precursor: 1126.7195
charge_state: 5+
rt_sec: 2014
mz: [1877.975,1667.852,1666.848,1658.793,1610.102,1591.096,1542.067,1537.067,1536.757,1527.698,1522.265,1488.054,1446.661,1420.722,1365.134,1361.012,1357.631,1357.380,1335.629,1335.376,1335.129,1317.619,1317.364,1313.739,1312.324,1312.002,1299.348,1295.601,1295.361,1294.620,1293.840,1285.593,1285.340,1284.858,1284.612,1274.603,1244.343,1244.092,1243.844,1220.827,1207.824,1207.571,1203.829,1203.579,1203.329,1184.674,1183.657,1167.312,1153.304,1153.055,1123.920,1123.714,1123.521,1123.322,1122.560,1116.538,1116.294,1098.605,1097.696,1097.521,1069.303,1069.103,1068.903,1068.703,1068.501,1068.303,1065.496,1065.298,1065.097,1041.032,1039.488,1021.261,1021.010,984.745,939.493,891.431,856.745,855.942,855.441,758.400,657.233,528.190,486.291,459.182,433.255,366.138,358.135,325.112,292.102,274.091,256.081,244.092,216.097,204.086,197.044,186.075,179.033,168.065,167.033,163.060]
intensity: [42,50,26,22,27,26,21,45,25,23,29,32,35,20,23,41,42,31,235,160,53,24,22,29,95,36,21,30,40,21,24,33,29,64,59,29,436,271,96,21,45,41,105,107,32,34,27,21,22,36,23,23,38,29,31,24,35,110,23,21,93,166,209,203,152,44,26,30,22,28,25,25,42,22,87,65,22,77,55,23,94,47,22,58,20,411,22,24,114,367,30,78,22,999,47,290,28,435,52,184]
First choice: no peptide assigned

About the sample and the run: Proteins were proteolysed with trypsin. Fragmentation | HCD.